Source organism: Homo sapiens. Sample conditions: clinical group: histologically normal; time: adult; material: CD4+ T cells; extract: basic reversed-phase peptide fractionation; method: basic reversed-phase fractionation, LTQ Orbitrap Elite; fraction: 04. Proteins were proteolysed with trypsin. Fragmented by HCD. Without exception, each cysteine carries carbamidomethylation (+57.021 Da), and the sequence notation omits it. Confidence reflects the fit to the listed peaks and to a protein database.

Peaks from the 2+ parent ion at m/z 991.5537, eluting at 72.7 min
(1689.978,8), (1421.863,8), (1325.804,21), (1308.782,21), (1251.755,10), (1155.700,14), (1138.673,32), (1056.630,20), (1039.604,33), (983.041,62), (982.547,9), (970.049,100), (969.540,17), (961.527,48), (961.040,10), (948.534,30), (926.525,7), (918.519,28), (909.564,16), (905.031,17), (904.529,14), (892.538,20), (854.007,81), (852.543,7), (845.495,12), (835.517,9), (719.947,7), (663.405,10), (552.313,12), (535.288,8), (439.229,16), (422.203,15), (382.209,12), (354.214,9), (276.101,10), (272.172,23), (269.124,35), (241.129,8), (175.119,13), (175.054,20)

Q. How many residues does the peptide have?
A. 18 residues.

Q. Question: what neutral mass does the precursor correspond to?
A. Computed: 1981.093 Da. Method: (m/z − 1.00728) × 2.

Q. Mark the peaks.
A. 854.007 -> y16²⁺ | 983.041 -> p-NH3²⁺ | 269.124 -> int(PGN) | 1039.604 -> y9-NH3 | 1138.673 -> y10-NH3 | 272.172 -> y2 | 1308.782 -> y12-NH3 | 1325.804 -> y12 | 892.538 -> y8-NH3 | 175.054 -> b1 | 1056.630 -> y9 | 905.031 -> y17²⁺ M+1 | 909.564 -> y8 | 439.229 -> int(PGNLG) | 904.529 -> y17²⁺ | 1155.700 -> y10 | 175.119 -> y1 | 552.313 -> int(PGNLGI) | 382.209 -> int(PGNL) | 845.495 -> y16-NH3²⁺ | 1251.755 -> y11-NH3 | 663.405 -> y12²⁺ | 276.101 -> b2 | 982.547 -> p-H2O²⁺ | 835.517 -> y7-NH3 | 1689.978 -> y16-NH3 | 1421.863 -> y13-NH3 | 719.947 -> y13²⁺ | 852.543 -> y7

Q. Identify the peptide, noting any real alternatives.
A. (+43.01)-MTPGNLGIVFGPTLLRPR (99%)

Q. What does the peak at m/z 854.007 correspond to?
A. The peak at m/z 854.007 comes from y16²⁺, that is, the last 16 residues (PGNLGIVFGPTLLRPR), charge 2+.

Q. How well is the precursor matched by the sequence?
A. The error is -0.1 ppm, given a calculated m/z of 991.5538.

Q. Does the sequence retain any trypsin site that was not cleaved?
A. Zero missed sites.